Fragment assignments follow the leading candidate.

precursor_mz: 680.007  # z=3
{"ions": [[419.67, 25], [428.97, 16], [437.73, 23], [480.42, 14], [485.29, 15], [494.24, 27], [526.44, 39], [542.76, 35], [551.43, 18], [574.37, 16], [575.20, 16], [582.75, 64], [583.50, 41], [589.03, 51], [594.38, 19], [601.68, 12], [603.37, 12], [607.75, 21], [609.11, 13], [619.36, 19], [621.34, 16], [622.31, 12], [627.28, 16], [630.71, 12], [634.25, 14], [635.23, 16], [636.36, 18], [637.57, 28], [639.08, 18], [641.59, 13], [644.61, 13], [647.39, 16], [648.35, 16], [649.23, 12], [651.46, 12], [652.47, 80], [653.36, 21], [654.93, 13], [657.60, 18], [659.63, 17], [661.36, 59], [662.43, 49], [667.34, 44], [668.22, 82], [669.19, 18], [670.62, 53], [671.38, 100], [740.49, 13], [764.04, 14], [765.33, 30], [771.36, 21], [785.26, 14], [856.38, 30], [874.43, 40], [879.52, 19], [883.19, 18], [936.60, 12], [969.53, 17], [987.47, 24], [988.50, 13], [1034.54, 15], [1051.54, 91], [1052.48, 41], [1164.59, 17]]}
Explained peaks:
551.43,y5
652.47,y6 +T
765.33,y7 +I
879.52,y8 +N
936.60,y9 +G
1051.54,y10 +N(deam)
526.44,y10++
1164.59,y11 +L
582.75,y11++
874.43,b8
437.73,b8++
987.47,b9 +L
494.24,b9++
637.57,b12++ +N(deam)GN
1034.54,y10-NH3
856.38,b8-H2O
542.76,b10-H2O++
653.36,y6 13C
988.50,b9 13C
1052.48,y10 13C
Possible sequences:
  ENNKDTTALN(deam)GNITFSVAK, 0.98
PTMs: deamidation on N10
Chemical formula: C86H140N24O33
Matched intensity: 39%
Backbone bonds with an ion: 7 of 18
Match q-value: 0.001
From protein: 33 kDa subunit of oxygen evolving system of photosystem II (KP509_13G017600, A0A8T2TH01)
Protein positions: 271-289
Organism: Ceratopteris richardii
Precursor neutral mass: 2036.999 Da
Order taken from the database: E1-A8, F15-K19

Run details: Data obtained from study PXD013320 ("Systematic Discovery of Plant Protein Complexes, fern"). The sample material stems from Ceratopteris richardii. Protein digestion was performed with trypsin. Data were collected on Orbitrap Fusion. MS2 resolution: low (0.5 m/z tolerance).